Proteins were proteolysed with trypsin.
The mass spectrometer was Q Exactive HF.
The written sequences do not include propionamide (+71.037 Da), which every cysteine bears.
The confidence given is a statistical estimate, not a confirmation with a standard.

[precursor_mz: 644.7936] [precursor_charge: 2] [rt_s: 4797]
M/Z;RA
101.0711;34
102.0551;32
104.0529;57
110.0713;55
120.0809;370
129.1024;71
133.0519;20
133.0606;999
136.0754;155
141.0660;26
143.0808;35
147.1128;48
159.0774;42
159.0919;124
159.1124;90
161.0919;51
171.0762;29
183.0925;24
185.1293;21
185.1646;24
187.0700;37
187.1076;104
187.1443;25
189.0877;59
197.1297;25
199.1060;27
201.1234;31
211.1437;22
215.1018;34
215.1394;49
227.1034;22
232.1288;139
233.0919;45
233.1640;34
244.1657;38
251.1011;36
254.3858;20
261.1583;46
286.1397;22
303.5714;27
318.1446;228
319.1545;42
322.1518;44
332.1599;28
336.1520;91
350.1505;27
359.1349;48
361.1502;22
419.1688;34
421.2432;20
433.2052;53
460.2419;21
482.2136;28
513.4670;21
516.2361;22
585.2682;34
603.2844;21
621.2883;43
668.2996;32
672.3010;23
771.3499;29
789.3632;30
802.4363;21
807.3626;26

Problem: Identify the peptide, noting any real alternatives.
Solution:
1. STFLGDWYSVN, 99%

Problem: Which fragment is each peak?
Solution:
133.0606 → y1
232.1288 → y2
668.2996 → y5
189.0877 → b2
336.1520 → b3
621.2883 → b6
807.3626 → b7
215.1018 → y2-NH3
171.0762 → b2-H2O
318.1446 → b3-H2O
603.2844 → b6-H2O
789.3632 → b7-H2O
161.0919 → a2
159.1124 → int SV-CO
187.1076 → int SV
233.0919 → int YS-H2O
233.1640 → int FL-CO
251.1011 → int YS
261.1583 → int FL
286.1397 → int LGD
322.1518 → int WY-CO
350.1505 → int WY
359.1349 → int GDW
433.2052 → int FLGD
120.0809 → F immonium
136.0754 → Y immonium
159.0919 → W immonium

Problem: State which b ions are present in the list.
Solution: b2, b3, b6 and b7.